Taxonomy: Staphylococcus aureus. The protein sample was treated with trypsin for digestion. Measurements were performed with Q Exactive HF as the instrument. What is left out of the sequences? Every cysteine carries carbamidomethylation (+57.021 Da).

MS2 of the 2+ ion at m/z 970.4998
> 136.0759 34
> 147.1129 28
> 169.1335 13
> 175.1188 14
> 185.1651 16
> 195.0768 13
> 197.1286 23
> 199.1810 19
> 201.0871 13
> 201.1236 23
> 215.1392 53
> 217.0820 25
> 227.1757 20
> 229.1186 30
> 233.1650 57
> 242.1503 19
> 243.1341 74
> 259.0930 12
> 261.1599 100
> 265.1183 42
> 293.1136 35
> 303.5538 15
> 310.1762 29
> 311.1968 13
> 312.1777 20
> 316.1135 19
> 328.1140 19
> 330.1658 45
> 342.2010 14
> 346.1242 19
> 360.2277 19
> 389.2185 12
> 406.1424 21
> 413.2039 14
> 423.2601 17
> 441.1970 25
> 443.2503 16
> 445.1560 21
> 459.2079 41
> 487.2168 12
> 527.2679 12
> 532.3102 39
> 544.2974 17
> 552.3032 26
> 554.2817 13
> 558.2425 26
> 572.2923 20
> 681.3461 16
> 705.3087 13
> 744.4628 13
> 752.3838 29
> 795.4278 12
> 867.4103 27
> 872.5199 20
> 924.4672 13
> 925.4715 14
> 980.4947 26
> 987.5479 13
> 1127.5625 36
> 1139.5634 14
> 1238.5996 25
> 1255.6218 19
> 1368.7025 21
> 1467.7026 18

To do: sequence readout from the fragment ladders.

Precursor m/z = 970.4998, charge = 2+, neutral mass = 1938.985 Da.

y ladder, starting at 19.018 for water plus a proton, read from the C-terminus:
y1 147.1129: +128.0951 = K
y2 310.1762: +163.0633 = Y
y3 423.2601: +113.0839 = L/I
y4 552.3032: +129.0431 = E
y5 681.3461: +129.0429 = E
y6 752.3838: +71.0377 = A
y7 867.4103: +115.0265 = D
y8 980.4947: +113.0844 = L/I
y9 1127.5625: +147.0678 = F
y10 1255.6218: +128.0593 = Q
y11 1368.7025: +113.0807 = L/I
The whole peptide (MH+) lies 571.29 above the last y ion, matching unidentified residues

In the b series, reading runs from the N-terminus and begins at a proton (1.007):
b2 243.1341: +242.1268 = possibly E + L/I, or K + N
b4 459.2079: +216.0738 = possibly D + T, or E + S
b5 572.2923: +113.0844 = L/I

Sequence with mass gaps: [242.1268 Da][216.0738 Da]LLQFLDAEELYK. L stands for leucine or isoleucine, which have the same mass.

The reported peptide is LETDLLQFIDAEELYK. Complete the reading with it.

242.1268 Da is LE, whose residues add up to 242.127.
216.0738 Da is TD, whose residues add up to 216.075.
Calculated mass 1938.983 Da; observed 1938.985 Da.

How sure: 0.99
Annotation:
  136.0759 immonium Y
  147.1129 y1
  215.1392 a2
  243.1341 b2
  310.1762 y2
  316.1135 DAE internal
  328.1140 ETD-H2O internal
  330.1658 TDL internal
  342.2010 DLL internal
  346.1242 ETD internal
  389.2185 LQF internal
  423.2601 y3
  441.1970 b4-H2O
  443.2503 TDLL internal
  445.1560 DAEE internal
  459.2079 b4
  544.2974 a5
  552.3032 y4
  554.2817 b5-H2O
  572.2923 b5
  681.3461 y5
  752.3838 y6
  795.4278 b7-H2O
  867.4103 y7
  980.4947 y8
  1127.5625 y9
  1238.5996 y10-NH3
  1255.6218 y10
  1368.7025 y11